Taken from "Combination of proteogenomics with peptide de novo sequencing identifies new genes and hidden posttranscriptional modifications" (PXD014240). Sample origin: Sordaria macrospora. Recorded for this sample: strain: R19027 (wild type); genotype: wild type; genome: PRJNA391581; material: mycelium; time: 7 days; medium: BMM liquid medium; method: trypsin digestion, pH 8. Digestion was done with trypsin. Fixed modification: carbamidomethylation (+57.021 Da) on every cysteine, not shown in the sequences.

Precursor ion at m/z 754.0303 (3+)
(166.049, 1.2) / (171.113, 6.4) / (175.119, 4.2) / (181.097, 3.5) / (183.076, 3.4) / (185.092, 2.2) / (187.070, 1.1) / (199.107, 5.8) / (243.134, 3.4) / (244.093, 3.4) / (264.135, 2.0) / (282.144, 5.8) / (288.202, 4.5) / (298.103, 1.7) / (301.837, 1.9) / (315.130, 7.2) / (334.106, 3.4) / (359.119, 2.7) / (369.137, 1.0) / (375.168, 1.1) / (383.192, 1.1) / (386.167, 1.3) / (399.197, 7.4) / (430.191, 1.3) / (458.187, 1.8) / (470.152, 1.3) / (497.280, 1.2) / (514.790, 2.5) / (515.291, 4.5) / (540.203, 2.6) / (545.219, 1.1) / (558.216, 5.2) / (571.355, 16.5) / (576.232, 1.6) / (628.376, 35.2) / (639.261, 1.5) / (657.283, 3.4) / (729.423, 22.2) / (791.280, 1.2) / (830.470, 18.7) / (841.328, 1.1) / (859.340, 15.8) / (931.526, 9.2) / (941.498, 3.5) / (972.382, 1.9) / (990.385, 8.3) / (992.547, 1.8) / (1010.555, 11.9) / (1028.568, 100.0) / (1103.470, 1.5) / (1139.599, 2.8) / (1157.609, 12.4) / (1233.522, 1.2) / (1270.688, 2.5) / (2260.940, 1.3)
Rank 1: AQDAGDVSDMLEPTTTGPSVLR - 99%
Mods: none
Formula: C93H154N26O37S
Share of listed intensity explained: 88%
Organism: Sordaria macrospora
Fragment assignments: 175.119 y1; 288.202 y2; 571.355 y5; 628.376 y6; 729.423 y7; 830.470 y8; 931.526 y9; 1028.568 y10; 514.790 y10++; 1157.609 y11; 1270.688 y12; 315.130 b3; 386.167 b4; 558.216 b6; 657.283 b7; 859.340 b9; 990.385 b10; 1103.470 b11; 1010.555 y10-H2O; 1139.599 y11-H2O; 183.076 b2-NH3; 298.103 b3-NH3; 369.137 b4-NH3; 540.203 b6-H2O; 841.328 b9-H2O; 972.382 b10-H2O; 171.113 internal PT-CO; 181.097 internal PT-H2O; 185.092 internal PS; 187.070 internal DA; 199.107 internal PT; 243.134 internal LE; 244.093 internal QD; 334.106 internal SDM; 359.119 internal DAGD